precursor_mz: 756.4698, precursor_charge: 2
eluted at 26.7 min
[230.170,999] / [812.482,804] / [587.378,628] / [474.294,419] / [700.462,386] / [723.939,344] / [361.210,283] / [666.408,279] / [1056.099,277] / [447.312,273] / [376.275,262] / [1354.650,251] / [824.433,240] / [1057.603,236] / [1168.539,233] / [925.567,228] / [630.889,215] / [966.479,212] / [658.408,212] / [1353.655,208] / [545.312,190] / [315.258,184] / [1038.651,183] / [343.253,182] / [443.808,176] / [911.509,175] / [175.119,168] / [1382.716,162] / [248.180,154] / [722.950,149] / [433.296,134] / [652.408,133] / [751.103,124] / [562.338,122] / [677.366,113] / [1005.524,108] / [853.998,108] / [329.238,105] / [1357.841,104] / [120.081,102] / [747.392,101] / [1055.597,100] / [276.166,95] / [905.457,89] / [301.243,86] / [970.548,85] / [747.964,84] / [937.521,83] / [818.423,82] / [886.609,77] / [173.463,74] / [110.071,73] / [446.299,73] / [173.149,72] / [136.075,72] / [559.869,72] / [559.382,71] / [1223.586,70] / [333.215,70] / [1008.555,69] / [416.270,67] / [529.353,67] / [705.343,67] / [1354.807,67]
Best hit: (tmt)-MILIGPPGAGK(tmt) [almost certain]
Formula: C64[13C]8H124N14[15N]2O16S
Calculated mass: 1510.9311 Da
Error: -4.0 ppm
Explained intensity: 42%
Protein match: Adenylate kinase (ADK1, G0RY15)
Residues: 46-56
Protein's organism: Chaetomium thermophilum
What each peak is: 230.170 intact tag, 333.215 a1, 361.210 b1, 376.275 y1, 416.270 y2-NH3, 433.296 y2, 446.299 a2, 474.294 b2, 559.382 a3, 587.378 b3, 658.408 y5, 700.462 b4, 747.964 p-NH3^2, 812.482 y7, 925.567 y8, 1038.651 y9
Probably mixed in: (tmt)-VSIK(tmt)PYNALFDDAK(tmt)/3 at m/z 756.78, with 447.312 y2, 529.353 b3, 562.338 y3, 677.366 y4, 824.433 y5, 886.609 b4, 937.521 y6, 1008.555 y7, 1382.716 y10

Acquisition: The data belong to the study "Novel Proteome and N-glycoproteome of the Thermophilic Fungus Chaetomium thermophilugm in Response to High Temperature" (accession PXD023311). The sample material stems from Thermochaetoides thermophila. The protease here was trypsin. MS/MS on Q Exactive Plus, fragmentation by HCD.